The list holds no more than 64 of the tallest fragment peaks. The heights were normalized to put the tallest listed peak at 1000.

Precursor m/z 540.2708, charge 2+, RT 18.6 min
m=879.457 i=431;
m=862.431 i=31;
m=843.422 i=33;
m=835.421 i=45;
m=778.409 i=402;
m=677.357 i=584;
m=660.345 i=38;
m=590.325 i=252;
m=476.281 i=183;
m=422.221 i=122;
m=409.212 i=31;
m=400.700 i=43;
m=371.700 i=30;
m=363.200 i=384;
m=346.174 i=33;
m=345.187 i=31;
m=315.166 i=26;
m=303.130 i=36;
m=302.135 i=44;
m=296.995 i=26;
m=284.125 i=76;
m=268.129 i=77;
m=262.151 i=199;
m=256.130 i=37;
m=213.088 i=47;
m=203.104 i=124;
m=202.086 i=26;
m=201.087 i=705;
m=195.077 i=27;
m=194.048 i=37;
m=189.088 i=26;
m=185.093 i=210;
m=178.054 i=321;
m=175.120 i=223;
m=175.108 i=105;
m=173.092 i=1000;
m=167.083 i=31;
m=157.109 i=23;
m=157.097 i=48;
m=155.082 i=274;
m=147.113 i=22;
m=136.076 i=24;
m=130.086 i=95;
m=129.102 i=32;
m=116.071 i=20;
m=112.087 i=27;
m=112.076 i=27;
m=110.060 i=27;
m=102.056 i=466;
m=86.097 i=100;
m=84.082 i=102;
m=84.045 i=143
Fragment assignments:
y1 +R	175.120
y2 +S	262.151
y3 +T	363.200
y4 +I	476.281
y5 +N	590.325
y6 +S	677.357
y7 +T	778.409
y8 +T	879.457
b2 +AE	201.087
b3 +T	302.135
y1-H2O	157.109
y3-H2O	345.187
y3-NH3	346.174
y8-NH3	862.431
b3-H2O	284.125
a2	173.092
int TT-CO	175.108
int TT-H2O	185.093
int TS	189.088
int TT	203.104
int TSN	303.130
int SNI	315.166
E-H2O immonium	84.045
L/I immonium	86.097
E immonium	102.056
R-NH3 immonium	112.087
Sequences that fit:
1) AETTSNITSR (confidence 99%)
PTMs: none
Theoretical neutral mass: 1078.5255 Da
Share of listed intensity explained: 78%
Backbone bonds with an ion: 8 of 9
Taxon: Homo sapiens
Measured neutral mass: 1078.527 Da

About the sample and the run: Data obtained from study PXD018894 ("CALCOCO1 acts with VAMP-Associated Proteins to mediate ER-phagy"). organism=Homo sapiens. Recorded for this sample: strain: Flp-In T-REx HEK293; material: cell lysate; genotype: stable expression of EGFP-CALCOCO1; treatment: bait: EGFP-CALCOCO1; extract: GFP immunoprecipitate. The protein sample was treated with trypsin for digestion. Fragment spectra were generated by HCD and measured on Q Exactive.